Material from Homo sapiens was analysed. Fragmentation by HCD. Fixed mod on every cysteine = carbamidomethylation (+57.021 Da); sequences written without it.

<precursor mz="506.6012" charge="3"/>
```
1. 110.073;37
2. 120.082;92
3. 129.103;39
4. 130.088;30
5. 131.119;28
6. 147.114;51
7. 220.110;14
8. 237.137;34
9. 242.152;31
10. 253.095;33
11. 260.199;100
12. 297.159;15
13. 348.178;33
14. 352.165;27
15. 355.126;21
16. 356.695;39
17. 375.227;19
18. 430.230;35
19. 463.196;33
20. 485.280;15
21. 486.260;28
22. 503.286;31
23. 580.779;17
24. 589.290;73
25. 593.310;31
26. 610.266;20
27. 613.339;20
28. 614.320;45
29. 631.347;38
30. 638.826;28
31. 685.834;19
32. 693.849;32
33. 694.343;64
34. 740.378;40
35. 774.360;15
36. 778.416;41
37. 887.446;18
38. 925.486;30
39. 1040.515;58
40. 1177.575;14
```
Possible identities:
1) LQVHDFFQQDLK [99%]
Mods: none
Chemical formula: C70H104N18O20
Theoretical neutral mass: 1516.7674 Da
Error: +9.4 ppm
Share of listed intensity explained: 81%
Source protein: Voltage-dependent calcium channel gamma-4 subunit (CACNG4, Q9UBN1)
Protein's organism: Homo sapiens
Observed mass: 1516.782 Da
Order taken from the database: L1-Q2
Labelled peaks: 110.073: imm H | 120.082: imm F | 129.103: y1-H2O | 130.088: y1-NH3 | 147.114: y1 | 237.137: VH internal | 242.152: b2 | 253.095: HD internal | 260.199: y2 | 297.159: b5++ | 352.165: VHD internal | 375.227: y3 | 485.280: y4-H2O | 486.260: y4-NH3 | 503.286: y4 | 580.779: y9-NH3++ | 589.290: y9++ | 593.310: b5 | 613.339: y5-H2O | 614.320: y5-NH3 | 631.347: y5 | 638.826: y10++ | 693.849: y11-H2O++ | 694.343: y11-NH3++ | 740.378: b6 | 778.416: y6 | 887.446: b7 | 925.486: y7 | 1040.515: y8 | 1177.575: y9